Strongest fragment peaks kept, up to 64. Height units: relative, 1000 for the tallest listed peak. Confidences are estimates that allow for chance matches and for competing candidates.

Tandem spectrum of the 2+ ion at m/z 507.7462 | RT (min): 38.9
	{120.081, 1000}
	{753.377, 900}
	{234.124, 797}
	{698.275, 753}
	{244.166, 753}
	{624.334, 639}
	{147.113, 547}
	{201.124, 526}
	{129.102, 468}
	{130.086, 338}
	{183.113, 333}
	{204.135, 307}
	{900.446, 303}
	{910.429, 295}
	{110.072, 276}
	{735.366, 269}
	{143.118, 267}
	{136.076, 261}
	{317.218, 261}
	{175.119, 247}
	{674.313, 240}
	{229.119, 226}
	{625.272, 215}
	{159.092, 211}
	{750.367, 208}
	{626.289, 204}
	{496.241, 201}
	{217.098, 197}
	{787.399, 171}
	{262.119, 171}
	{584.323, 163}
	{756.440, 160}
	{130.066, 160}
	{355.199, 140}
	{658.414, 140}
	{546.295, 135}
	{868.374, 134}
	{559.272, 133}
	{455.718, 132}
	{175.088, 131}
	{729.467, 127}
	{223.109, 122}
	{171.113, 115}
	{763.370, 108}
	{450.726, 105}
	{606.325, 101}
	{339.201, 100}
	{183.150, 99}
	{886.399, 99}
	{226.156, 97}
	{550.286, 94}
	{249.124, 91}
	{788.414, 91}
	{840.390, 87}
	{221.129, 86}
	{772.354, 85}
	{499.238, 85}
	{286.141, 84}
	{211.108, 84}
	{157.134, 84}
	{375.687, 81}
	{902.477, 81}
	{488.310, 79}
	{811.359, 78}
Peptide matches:
* NFEGLDLGK with a sodium ion in place of a proton (+21.982 Da); the site is not settled [45%]
* NFEGLDIGK plus a sodium ion in place of a proton (+21.982 Da), site not determined [45%]
Ion assignments (first sequence):
- immonium F, 120.081
- y1-H2O, 129.102
- y1-NH3, 130.086
- int(GL-CO), 143.118
- y1, 147.113
- int(GL), 171.113
- y2, 204.135
- a2, 234.124
- b2, 262.119
- y3, 317.218
- y8++, 450.726
- parent-NH3++, 499.238
- y5-NH3, 550.286
- y6-H2O, 606.325
- y6, 624.334
- b6, 698.275
- y7-H2O, 735.366
- y7, 753.377
- b7, 811.359
- y8, 900.446

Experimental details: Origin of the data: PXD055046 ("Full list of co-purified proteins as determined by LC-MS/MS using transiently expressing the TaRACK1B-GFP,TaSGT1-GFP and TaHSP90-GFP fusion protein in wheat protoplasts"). Sample source (organism): Triticum aestivum. GFP-tagged wheat proteins TaRACK1B, TaSGT1 and TaHSP90 were transiently expressed in wheat protoplasts and immunoprecipitated to identify their co-purifying interacting proteins by LC-MS/MS. Each run holds the pull-down of one bait protein. Sample conditions: material: protoplasts; genotype: transient expression of TaSGT1-GFP; treatment: bait TaSGT1-GFP; time: 16 h after transfection; extract: immunoprecipitation eluate. Peptides were produced with trypsin as the protease. Dissociation method: HCD.